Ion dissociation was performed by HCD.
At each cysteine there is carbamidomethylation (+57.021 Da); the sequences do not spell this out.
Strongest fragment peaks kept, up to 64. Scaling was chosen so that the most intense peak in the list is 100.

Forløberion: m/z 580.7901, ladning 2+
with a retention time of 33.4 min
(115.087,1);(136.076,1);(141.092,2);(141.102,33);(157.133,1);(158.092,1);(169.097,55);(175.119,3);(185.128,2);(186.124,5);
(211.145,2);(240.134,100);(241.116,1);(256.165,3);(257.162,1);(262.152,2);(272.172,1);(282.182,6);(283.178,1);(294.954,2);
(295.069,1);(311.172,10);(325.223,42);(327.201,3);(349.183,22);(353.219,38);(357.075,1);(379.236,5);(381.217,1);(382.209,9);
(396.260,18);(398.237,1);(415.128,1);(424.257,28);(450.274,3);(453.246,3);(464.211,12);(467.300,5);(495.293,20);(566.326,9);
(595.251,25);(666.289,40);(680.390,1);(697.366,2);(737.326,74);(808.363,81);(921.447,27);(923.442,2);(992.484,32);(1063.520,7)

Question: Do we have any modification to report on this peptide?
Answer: No modification to report.

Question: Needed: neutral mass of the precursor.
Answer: 1159.566 Da; that is (m/z − 1.00728) times 2.

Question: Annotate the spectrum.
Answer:
b(3): 240.13
y(8): 808.36
y(7): 737.33
b(2): 169.10
a(4): 325.22
y(6): 666.29
b(4): 353.22
a(2): 141.10
y(10): 992.48
b(5): 424.26
y(9): 921.45
y(5): 595.25
y(3): 349.18
b(6): 495.29
a(5): 396.26
y(4): 464.21
b(7): 566.33
y(11): 1063.52
a(6): 467.30
AALA internal: 327.20
AAL internal: 256.17
y(1): 175.12
AL internal: 185.13
y(2): 262.15
b(8): 697.37
AL-CO internal: 157.13
y(1)-NH3: 158.09

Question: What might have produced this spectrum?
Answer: PAALAAAMDSSR, high

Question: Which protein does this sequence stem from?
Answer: VPS35 endosomal protein-sorting factor-like (VPS35L, Q7Z3J2), residues 88 to 99.

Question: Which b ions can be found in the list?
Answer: b2, b3, b4, b5, b6, b7 and b8.

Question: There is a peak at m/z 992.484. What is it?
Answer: The peak at m/z 992.484 comes from y(10), that is, the last 10 residues (ALAAAMDSSR), charge 1+.

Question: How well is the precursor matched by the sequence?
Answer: That is an error of +0.1 ppm, since the calculated m/z is 580.7901.